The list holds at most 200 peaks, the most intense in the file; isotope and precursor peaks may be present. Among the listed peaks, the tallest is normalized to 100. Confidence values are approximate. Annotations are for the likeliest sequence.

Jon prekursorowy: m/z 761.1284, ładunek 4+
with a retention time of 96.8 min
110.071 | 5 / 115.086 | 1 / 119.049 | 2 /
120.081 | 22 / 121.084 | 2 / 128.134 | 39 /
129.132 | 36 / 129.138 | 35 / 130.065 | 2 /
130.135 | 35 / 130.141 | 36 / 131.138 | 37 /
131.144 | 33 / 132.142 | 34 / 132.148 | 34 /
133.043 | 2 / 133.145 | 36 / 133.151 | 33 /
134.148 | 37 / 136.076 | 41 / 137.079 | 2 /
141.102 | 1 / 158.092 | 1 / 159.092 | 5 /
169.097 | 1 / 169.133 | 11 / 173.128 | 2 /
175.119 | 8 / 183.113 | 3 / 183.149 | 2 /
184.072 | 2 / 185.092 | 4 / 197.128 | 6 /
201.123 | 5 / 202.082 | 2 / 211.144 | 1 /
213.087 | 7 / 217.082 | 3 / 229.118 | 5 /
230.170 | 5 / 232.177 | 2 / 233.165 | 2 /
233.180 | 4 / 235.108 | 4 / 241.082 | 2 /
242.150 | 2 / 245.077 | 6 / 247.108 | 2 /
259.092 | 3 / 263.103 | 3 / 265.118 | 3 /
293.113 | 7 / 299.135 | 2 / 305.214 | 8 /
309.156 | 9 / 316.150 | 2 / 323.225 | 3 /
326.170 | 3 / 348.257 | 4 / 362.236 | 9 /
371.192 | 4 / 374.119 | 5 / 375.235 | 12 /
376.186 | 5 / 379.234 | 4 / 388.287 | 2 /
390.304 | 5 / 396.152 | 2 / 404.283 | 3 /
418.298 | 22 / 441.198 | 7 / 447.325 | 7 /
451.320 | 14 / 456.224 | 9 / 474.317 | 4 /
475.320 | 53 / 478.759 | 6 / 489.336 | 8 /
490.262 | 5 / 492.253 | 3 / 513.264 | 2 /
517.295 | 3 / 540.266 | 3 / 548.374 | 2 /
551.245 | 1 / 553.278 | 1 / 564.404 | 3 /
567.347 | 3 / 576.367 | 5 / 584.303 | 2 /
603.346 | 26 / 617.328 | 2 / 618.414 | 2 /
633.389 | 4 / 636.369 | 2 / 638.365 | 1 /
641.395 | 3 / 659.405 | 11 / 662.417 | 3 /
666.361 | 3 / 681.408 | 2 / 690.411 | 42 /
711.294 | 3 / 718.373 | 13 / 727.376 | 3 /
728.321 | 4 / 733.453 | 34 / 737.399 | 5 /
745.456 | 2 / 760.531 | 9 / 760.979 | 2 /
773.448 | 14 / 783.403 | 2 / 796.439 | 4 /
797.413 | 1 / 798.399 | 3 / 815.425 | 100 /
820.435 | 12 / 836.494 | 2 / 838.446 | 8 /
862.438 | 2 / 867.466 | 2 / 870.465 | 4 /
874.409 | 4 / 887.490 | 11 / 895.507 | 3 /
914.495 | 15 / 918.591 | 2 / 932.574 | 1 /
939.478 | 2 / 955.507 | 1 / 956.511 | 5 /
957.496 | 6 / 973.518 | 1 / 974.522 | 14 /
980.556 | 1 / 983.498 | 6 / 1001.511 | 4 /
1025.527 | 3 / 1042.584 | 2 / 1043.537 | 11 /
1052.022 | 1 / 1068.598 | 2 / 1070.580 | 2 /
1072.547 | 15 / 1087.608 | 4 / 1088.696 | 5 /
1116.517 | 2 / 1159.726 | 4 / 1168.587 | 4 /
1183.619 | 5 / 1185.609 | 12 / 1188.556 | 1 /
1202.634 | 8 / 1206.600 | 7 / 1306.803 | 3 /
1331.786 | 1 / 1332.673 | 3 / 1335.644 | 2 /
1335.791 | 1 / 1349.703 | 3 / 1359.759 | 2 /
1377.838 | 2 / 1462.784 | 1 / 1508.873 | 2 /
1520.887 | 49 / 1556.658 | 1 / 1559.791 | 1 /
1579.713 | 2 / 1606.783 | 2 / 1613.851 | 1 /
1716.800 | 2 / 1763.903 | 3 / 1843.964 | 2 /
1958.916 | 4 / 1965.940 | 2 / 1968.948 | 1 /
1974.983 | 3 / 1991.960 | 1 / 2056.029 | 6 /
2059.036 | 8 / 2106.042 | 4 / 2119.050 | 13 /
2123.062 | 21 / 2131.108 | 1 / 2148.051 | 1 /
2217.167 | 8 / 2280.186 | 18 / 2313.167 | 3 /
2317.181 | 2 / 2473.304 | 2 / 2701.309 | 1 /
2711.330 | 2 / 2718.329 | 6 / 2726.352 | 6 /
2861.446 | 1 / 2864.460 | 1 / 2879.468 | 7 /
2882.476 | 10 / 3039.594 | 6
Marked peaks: 175.12 is y1, 375.24 is y3, 490.26 is y4, 603.35 is y5, 718.37 is y6, 815.43 is y7, 914.50 is y8, 1043.54 is y9, 1206.60 is y10, 1335.64 is y11, 1579.71 is y13, 362.24 is b1, 475.32 is b2, 659.41 is b4, 773.45 is b5, 887.49 is b6, 974.52 is b7, 1087.61 is b8, 1202.63 is b9, 1349.70 is b10, 1462.78 is b11, 158.09 is y1-NH3, 797.41 is y7-H2O, 798.40 is y7-NH3, 1025.53 is y9-H2O, 513.26 is y9-H2O^2, 641.40 is b4-H2O, 870.47 is b6-NH3, 956.51 is b7-H2O, 957.50 is b7-NH3, 1070.58 is b8-NH3, 1185.61 is b9-NH3, 1332.67 is b10-NH3, 1559.79 is b12-H2O, 447.33 is a2, 745.46 is a5, 169.13 is int(VP-CO), 173.13 is int(SL-CO), 183.11 is int(SL-H2O), 183.15 is int(LP-CO), 184.07 is int(SN-H2O), 185.09 is int(PS), 197.13 is int(VP), 201.12 is int(SL), 202.08 is int(SN), 211.14 is int(LP), 213.09 is int(PD), 217.08 is int(DE-CO), 229.12 is int(LD), 235.11 is int(DF-CO), 241.08 is int(EE-H2O), 245.08 is int(DE), 259.09 is int(EE), 263.10 is int(DF), 265.12 is int(EY-CO), 293.11 is int(EY), 299.14 is int(PSN), 316.15 is int(SLD), 326.17 is int(EVP), 374.12 is int(DEE), 376.19 is int(LDF), 441.20 is int(EVPD), 540.27 is int(PDLDV), 120.08 is imm. F, 136.08 is imm. Y, 305.21 is tag ion, 128.13 is reporter ion, 129.13 is reporter ion, 129.14 is reporter ion, 130.14 is reporter ion, 130.14 is reporter ion, 131.14 is reporter ion, 131.14 is reporter ion, 132.14 is reporter ion, 132.15 is reporter ion, 133.15 is reporter ion, 133.15 is reporter ion, 134.15 is reporter ion, 121.08 is imm. F M+1, 137.08 is imm. Y M+1
Interpretation: [TMTpro]-GLPSNNSLDFLDEEYEVPDLDVTR
Confidence: 99%
Next best: nothing close
Mods: a TMTpro tag on the N-terminus
Monoisotopic mass: 3040.4838 Da
Cleavages seen: 20 of 23
Taxon: Rattus norvegicus

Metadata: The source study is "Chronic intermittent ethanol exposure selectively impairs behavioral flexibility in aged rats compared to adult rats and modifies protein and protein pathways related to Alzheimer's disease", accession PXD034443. The biological material was derived from Rattus norvegicus. Experimental condition: material: hippocampus; time: aged (70 weeks old at start); tmt mix: ethanol gavage and water gavage rats; fraction: 14. Digestion of the proteins employed trypsin. Mass spectrometer used: Q Exactive HF.